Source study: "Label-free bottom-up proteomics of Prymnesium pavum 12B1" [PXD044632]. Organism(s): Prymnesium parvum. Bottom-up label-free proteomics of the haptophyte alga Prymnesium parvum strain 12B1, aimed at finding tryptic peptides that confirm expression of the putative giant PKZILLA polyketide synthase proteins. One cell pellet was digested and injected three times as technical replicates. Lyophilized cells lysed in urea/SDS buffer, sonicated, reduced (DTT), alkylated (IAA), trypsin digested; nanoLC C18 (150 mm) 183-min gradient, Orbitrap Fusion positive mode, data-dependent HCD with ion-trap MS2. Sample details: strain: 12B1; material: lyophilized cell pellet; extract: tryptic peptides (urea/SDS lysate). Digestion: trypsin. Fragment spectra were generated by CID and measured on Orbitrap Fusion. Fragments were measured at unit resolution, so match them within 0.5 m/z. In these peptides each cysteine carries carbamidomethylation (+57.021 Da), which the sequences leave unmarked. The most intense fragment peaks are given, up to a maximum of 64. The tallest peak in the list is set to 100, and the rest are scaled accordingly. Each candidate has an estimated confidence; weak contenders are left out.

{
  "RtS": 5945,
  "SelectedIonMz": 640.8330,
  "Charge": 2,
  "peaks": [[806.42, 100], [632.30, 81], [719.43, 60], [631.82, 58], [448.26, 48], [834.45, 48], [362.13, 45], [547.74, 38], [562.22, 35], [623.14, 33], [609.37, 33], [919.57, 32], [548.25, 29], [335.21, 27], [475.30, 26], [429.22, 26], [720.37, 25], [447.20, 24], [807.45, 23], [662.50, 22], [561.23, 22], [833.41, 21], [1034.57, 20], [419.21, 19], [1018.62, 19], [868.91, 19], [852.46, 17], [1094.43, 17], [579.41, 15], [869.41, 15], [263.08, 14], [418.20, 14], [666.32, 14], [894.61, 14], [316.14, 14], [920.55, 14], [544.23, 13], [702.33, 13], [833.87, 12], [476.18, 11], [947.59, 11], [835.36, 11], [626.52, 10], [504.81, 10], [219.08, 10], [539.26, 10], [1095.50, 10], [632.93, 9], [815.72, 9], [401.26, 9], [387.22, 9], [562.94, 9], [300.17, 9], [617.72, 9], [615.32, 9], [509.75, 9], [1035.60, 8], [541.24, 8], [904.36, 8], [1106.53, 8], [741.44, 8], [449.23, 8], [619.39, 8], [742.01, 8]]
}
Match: FDVLSGTILCR
Assignment confidence: very high
Modified residues: only the fixed ones; Elemental formula: C56H93N15O17S; Mass error: -6.3 ppm; Intensity explained: 48%; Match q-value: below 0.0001; Precursor neutral mass: 1279.651 Da
Marked peaks: 263.08: b2, 335.21: y2, 362.13: b3, 447.20: a4, 448.26: y3, 449.23: y3 isotope, 475.30: b4, 476.18: b4 isotope, 544.23: b5-H2O or y4-NH3, 561.23: y4, 562.22: b5, 619.39: b6, 631.82: p-H2O²⁺, 662.50: y5, 702.33: b7-H2O, 719.43: y6, 806.42: y7, 807.45: y7 isotope, 833.41: b8, 919.57: y8, 920.55: y8 isotope, 1018.62: y9, 1106.53: b10